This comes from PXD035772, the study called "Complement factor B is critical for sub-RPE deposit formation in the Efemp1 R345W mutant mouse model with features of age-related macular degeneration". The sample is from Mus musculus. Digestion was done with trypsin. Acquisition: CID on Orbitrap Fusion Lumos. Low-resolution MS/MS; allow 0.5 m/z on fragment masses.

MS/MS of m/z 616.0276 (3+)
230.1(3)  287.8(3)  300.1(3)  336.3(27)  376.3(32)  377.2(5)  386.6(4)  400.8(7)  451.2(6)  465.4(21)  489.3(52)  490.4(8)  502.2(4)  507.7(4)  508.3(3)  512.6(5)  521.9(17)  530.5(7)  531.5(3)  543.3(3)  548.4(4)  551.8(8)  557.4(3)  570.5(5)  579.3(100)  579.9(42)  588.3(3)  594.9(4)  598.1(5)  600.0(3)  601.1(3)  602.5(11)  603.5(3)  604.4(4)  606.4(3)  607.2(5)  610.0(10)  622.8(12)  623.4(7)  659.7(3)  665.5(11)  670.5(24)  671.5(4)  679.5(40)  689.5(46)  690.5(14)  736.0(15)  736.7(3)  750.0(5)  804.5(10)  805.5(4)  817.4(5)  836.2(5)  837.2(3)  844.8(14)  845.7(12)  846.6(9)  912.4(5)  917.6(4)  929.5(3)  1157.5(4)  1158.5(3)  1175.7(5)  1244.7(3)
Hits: {"[+229.1629]-IRGDEELDSLIK[+229.1629]": "very high, 99%"}
Chemical formula: C75[13C]8H142N18[15N]2O26; Error: -0.2 ppm; Matched intensity: 70%; Cleavages seen: 8 of 11; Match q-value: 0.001; Specificity: one end was not made by the enzyme; Residues whose order the peaks leave open: I1-D4
Ion assignments: y1 (376.3), y2 (489.3), y3 (602.5), y4 (689.5), y5 (804.5), y6 (917.6), y8 (1175.7), y8^2 (588.3), b4^2 (336.3), b5^2 (400.8), b6 (929.5), b6^2 (465.4), b7^2 (521.9), b8 (1157.5), b8^2 (579.3), b9 (1244.7), b9^2 (622.8), b10^2 (679.5), b11^2 (736.0), y10-H2O^2 (665.5), b6-NH3 (912.4), b10-H2O^2 (670.5), precursor-H2O^3 (610.0), y1 iso1 (377.2), y2 iso1 (490.4), y3 iso1 (603.5), y4 iso1 (690.5), y5 iso1 (805.5)